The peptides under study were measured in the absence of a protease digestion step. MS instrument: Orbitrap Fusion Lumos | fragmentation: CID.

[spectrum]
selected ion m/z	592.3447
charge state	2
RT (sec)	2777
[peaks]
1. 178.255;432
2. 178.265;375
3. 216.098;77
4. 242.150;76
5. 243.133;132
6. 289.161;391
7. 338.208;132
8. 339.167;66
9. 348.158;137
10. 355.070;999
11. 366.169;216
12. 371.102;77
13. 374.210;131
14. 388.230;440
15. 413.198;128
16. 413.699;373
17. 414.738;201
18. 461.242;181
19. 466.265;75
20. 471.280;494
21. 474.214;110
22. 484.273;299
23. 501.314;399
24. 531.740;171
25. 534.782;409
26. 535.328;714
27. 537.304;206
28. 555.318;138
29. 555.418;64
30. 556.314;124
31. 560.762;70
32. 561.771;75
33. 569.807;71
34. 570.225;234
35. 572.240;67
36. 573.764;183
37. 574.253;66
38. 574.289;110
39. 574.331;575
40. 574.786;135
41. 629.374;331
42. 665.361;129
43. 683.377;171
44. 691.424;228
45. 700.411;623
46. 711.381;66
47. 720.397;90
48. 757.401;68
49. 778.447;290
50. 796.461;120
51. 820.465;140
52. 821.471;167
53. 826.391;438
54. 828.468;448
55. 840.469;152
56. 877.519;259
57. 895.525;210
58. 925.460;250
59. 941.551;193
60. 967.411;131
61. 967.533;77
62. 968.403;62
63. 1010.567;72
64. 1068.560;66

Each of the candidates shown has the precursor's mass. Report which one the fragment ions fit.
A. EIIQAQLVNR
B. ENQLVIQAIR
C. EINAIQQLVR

Option A, EIIQAQLVNR.

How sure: almost certain, 99%
Matched peaks: y2 289.161, y3 388.230, y4 501.314, y5 629.374, y6 700.411, y7 828.468, y7 2+ 414.738, y8 941.551, y8 2+ 471.280, b2 243.133, b4 484.273, b5 555.318, b6 683.377, b7 796.461, b8 895.525, b3-H2O 338.208, b4-H2O 466.265, b5-H2O 537.304, b6-H2O 665.361, b7-H2O 778.447, b8-H2O 877.519, int IQ 242.150